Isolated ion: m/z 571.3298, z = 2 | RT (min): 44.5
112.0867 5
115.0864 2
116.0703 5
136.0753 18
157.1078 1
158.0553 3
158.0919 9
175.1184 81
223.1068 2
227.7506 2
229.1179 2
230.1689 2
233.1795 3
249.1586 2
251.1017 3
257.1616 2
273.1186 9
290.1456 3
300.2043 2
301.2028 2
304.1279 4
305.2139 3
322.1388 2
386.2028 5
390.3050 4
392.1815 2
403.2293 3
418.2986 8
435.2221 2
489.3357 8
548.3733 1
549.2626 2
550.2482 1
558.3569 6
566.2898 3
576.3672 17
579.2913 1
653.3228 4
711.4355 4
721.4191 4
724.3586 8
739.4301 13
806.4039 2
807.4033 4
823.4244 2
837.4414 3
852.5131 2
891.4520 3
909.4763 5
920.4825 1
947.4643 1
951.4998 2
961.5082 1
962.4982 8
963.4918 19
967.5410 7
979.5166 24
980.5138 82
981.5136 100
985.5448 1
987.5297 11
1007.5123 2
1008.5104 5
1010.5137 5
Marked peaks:
- 175.12: y1
- 290.15: y2
- 403.23: y3
- 566.29: y4
- 653.32: y5
- 724.36: y6
- 418.30: b1
- 489.34: b2
- 576.37: b3
- 739.43: b4
- 852.51: b5
- 967.54: b6
- 157.11: y1-H2O
- 158.09: y1-NH3
- 273.12: y2-NH3
- 386.20: y3-NH3
- 549.26: y4-NH3
- 558.36: b3-H2O
- 721.42: b4-H2O
- 390.31: a1
- 548.37: a3
- 711.44: a4
- 304.13: int(ASY-H2O)
- 322.14: int(ASY)
- 392.18: int(YLD)
- 435.22: int(ASYL)
- 112.09: immonium R-NH3
- 136.08: immonium Y
- 305.21: cleaved tag
Best candidate: [+304.2071]-LASYLDR
How sure: almost certain, 99%
Mods: a TMTpro tag on the N-terminus; Molecular formula: C45[13C]7H85N11[15N]2O15; Theoretical neutral mass: 1140.6464 Da; Precursor error: -1.2 ppm; Cleavages seen: 6 of 6

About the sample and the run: Sample origin: Homo sapiens. Conditions of this sample: material: cells. Digestion was done with trypsin. How were the ions fragmented? By HCD.